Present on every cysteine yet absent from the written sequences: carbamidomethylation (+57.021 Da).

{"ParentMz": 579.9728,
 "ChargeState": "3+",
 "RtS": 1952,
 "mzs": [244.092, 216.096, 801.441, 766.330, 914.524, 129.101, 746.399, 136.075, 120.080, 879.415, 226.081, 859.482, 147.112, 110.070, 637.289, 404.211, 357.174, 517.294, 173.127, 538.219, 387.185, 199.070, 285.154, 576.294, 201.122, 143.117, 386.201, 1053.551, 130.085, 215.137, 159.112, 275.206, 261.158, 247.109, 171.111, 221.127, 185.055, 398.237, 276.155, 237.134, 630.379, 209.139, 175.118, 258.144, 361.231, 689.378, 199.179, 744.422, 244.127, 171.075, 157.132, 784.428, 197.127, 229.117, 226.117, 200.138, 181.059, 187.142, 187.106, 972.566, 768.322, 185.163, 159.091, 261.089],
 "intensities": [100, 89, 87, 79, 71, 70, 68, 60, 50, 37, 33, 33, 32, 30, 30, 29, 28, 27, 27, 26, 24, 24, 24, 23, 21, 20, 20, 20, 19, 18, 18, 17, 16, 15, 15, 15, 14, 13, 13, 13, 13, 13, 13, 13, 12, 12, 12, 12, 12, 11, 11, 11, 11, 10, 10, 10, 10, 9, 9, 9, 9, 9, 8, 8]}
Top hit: HVGDEVEILGLGEDKK (prob. 99%)
Explained intensity: 34%; Backbone bonds with an ion: 10 of 15; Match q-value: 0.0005; Measured neutral mass: 1736.897 Da
Peak labels:
b7 766.330
y1-H2O 129.101
y7 746.399
b8 879.415
y8 859.482
y1 147.112
H immonium 110.070
b6 637.289
GLGE internal 357.174
b5 538.219
y5 576.294
y1-NH3 130.085
y2 275.206
b2 237.134
a2 209.139
y6 689.378
y3-NH3++ 187.106
y9 972.566

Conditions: Sample details: organism: human gut metagenome; material: feces (ex vivo cultured gut microbiota). The digest was prepared with trypsin. These are HCD spectra acquired on Orbitrap Exploris 480.